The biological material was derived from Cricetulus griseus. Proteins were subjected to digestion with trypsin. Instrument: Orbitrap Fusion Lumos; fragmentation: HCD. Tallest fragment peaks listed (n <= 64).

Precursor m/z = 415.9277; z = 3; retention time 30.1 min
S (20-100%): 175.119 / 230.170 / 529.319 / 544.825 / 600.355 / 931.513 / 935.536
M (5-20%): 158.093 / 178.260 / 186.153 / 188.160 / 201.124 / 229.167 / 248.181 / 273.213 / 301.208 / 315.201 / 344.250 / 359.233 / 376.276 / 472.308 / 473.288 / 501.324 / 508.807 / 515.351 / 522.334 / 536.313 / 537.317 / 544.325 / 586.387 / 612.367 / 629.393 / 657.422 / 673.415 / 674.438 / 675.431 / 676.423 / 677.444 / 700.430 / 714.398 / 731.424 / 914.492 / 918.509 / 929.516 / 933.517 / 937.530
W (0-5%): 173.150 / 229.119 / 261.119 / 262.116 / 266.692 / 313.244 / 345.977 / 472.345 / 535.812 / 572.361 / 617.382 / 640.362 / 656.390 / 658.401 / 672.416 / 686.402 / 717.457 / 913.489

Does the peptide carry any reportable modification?
Yes, it has a TMT 6/10/11-plex tag on the N-terminus and a TMT 6/10/11-plex tag on K6.

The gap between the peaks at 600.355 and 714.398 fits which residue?
Gap 114.043: asparagine (N), residue mass 114.043.

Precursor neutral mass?
1244.761 Da, obtained as 3 × (m/z − 1.00728).

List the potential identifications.
  (tmt)-ADLANK(tmt)R - 95%

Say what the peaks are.
y1+	175.119
y2++	266.692
y4+	717.457
y4++	359.233
y6++	473.288
b1+	301.208
b3+	529.319
b4+	600.355
b5+	714.398
y1-NH3+	158.093
y2-NH3+	515.351
y3-NH3+	629.393
y3-NH3++	315.201
y4-NH3+	700.430
a1+	273.213
a3+	501.324
a4+	572.361
a5+	686.402
intact tag	230.170

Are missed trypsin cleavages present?
The count is 1, after K6.

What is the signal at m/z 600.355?
The ion at m/z 600.355 is b4+, corresponding to the first 4 residues (ADLA), charge 1+.

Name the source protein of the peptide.
small monomeric GTPase (Rab5b, G3HRK4), residues 135 to 141 (shared; other genes: 3).